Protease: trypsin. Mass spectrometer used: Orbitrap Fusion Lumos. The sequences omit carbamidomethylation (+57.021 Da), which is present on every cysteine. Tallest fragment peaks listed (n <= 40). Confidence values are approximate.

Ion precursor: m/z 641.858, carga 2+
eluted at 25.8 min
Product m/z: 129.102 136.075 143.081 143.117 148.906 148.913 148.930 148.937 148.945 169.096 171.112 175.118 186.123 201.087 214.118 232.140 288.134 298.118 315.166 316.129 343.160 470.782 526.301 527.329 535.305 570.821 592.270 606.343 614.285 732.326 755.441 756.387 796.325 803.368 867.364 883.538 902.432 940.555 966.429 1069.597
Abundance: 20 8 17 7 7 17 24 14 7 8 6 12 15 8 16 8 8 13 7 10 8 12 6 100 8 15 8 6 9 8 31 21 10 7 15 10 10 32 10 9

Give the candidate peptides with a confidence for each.
  AAAEGKLDPVVGR [99%]

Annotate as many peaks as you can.
143.081  b2
175.118  y1
186.123  a3
201.087  internal AE
214.118  b3
232.140  y2
315.166  a4
343.160  b4
470.782  y9(2+)
527.329  y5
535.305  y10(2+)
570.821  y11(2+)
606.343  y12(2+)
755.441  y7
756.387  b8
883.538  y8
940.555  y9
1069.597  y10

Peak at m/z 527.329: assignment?
The annotation at m/z 527.329 is y5, which stands for the last 5 residues (PVVGR), charge 1+.

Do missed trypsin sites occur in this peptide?
Yes, 1; the enzyme did not cut after K6.